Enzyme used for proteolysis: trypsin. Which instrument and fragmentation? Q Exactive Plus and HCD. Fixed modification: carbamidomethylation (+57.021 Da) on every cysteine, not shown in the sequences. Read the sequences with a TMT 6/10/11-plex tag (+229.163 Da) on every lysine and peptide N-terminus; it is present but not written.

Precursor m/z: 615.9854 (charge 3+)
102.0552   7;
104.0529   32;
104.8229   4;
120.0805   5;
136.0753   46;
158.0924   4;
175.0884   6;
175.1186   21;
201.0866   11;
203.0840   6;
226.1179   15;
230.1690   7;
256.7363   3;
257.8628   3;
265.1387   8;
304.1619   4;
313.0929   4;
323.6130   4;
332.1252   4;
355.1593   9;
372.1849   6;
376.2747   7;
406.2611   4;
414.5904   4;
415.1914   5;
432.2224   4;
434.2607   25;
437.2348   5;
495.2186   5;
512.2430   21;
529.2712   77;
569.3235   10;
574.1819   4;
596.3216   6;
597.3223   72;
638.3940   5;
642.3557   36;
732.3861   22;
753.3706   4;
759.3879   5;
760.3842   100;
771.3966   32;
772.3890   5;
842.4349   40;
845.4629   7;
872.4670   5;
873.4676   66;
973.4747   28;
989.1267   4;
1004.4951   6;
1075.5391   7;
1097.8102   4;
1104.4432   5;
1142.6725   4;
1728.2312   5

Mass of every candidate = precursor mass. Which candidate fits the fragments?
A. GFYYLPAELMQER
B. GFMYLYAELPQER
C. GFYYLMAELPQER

C, i.e. GFYYLMAELPQER. Match counts for b and y ions: 8 for A, 11 for B and 14 for C.

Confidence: 99%
Identified fragments: y1 = 175.1186, y2 = 304.1619, y3 = 432.2224, y4 = 529.2712, y4++ = 265.1387, y5 = 642.3557, y6 = 771.3966, y7 = 842.4349, y8 = 973.4747, b2 = 434.2607, b3 = 597.3223, b4 = 760.3842, b5 = 873.4676, b7 = 1075.5391, y1-NH3 = 158.0924, y3-NH3 = 415.1914, y4-NH3 = 512.2430, a2 = 406.2611, a3 = 569.3235, a4 = 732.3861, internal MA-CO = 175.0884, internal AE = 201.0866, internal MA = 203.0840, internal PQ = 226.1179, internal MAE = 332.1252, internal PQE = 355.1593, imm. E = 102.0552, imm. M = 104.0529, imm. F = 120.0805, imm. Y = 136.0753, intact tag = 230.1690